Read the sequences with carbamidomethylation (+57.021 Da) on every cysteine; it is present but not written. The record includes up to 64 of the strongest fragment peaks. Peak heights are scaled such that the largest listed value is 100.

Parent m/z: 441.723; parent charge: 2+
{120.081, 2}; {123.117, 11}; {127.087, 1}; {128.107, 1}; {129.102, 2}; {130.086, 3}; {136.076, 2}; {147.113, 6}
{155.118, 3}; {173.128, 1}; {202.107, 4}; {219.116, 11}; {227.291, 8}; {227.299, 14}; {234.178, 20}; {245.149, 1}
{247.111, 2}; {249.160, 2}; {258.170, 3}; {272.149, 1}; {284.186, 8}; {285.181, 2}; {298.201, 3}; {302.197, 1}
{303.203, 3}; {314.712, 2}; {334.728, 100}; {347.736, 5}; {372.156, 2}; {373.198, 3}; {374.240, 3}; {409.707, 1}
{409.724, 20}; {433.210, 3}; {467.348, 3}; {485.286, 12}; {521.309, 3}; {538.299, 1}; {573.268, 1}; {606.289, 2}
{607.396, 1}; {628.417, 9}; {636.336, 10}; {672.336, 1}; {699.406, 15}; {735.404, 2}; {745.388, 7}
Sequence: M(ox)VDFAGVK, 90%
Molecular formula: C39H63N9O12S
Calculated mass: 881.4317 Da
Explained intensity: 22%
Protein match: Catechol O-methyltransferase (COMT, P21964)
Neutral mass: 881.431 Da
Peaks accounted for: 409.724 precursor-CH4SO++; 219.116 a2+; 636.336 y6+; 147.113 y1+; 521.309 y5+; 130.086 y1-NH3+; 433.210 precursor-NH3++; 303.203 y3+; 374.240 y4+; 129.102 y1-H2O+; 735.404 y7+; 120.081 immonium F; 247.111 b2+; 573.268 b6-CH4SO+; 672.336 b7-CH4SO+

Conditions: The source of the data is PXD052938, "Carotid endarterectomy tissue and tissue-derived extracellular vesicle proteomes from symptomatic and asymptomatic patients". The sample derives from Homo sapiens. Enzymatic digestion was performed using trypsin. The measurements used Orbitrap Exploris 480 as the mass spectrometer and HCD for fragmentation.